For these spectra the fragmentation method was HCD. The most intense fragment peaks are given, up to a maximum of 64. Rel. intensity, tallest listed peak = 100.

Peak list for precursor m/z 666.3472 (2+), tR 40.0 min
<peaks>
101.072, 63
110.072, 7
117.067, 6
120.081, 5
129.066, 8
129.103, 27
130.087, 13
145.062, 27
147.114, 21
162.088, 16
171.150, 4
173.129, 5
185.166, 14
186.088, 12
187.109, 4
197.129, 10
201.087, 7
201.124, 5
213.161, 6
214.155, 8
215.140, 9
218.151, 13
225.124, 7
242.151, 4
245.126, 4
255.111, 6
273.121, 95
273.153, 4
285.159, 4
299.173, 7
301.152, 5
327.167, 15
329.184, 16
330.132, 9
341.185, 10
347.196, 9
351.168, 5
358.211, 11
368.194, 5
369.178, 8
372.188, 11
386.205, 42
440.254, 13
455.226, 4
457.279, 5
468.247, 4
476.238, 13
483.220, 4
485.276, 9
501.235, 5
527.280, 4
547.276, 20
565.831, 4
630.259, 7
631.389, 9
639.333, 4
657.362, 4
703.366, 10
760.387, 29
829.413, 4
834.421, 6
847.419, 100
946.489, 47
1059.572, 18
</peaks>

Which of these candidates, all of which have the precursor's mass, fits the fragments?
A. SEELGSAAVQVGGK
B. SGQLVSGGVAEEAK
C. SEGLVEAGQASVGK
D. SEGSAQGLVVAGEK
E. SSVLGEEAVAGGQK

Candidate B, SGQLVSGGVAEEAK.

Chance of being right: 99%
What each peak is: y9 = 847.419; b3 = 273.121; Imm-Q = 101.072; y10 = 946.489; b4 = 386.205; y8 = 760.387; y1-H2O = 129.103; b2 = 145.062; y1 = 147.114; y5 = 547.276; y11 = 1059.572; y3-H2O = 329.184; int. LV-CO = 185.166; y2 = 218.151; y4 = 476.238; y1-NH3 = 130.087; int. GQ = 186.088; y8-NH3^2+ = 372.188; a4 = 358.211; y7 = 703.366; y3 = 347.196; int. AEE = 330.132; b5 = 485.276; b4-NH3 = 369.178; int. QL-CO = 214.155; int. AE = 201.087; int. GQL = 299.173; int. LV = 213.161; a2 = 117.067; b3-H2O = 255.111; y2-NH3 = 201.124; int. VSGG = 301.152; b4-H2O = 368.194; a5 = 457.279; int. VS = 187.109; y9-H2O = 829.413; int. QL = 242.151; a3 = 245.126; int. GGVA = 285.159; b5-NH3 = 468.247